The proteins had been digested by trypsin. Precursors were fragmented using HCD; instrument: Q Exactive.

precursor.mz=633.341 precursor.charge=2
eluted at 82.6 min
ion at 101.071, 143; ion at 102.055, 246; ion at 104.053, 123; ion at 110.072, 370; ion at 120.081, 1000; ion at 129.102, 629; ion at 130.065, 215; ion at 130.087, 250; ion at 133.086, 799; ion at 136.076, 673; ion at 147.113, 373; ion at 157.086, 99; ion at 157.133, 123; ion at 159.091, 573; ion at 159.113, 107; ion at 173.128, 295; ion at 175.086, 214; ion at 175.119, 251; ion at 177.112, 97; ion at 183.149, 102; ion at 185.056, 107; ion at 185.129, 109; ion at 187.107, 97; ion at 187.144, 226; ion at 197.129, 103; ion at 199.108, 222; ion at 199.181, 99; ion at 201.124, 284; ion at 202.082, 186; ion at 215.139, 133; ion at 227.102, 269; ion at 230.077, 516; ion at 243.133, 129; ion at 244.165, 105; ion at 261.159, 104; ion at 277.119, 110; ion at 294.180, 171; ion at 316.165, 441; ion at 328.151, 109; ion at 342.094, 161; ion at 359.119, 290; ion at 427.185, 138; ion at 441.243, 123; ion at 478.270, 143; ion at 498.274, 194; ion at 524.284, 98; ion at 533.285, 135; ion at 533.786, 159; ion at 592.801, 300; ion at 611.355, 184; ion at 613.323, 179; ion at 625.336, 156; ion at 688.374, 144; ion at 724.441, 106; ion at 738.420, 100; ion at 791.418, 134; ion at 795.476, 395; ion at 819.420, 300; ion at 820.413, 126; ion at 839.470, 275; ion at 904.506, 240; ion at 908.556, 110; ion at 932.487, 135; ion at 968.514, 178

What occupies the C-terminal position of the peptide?
The residue is lysine (K).

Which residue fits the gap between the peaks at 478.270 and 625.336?
Gap 147.066: phenylalanine (F), residue mass 147.068.

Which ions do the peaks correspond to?
immonium E (102.055); immonium M (104.053); immonium F (120.081); y1-18 (129.102); y1-17 (130.087); y1 (147.113); a2 (173.128); b2 (201.124); internal-PET (328.151); y4 (478.270); y9-18^2 (524.284); y9^2 (533.285); y9^2 M+1 (533.786); y5 (625.336); y6 (738.420); y7 (839.470); y8 (968.514)

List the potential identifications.
LSPETLFSMLK (confidence 90%)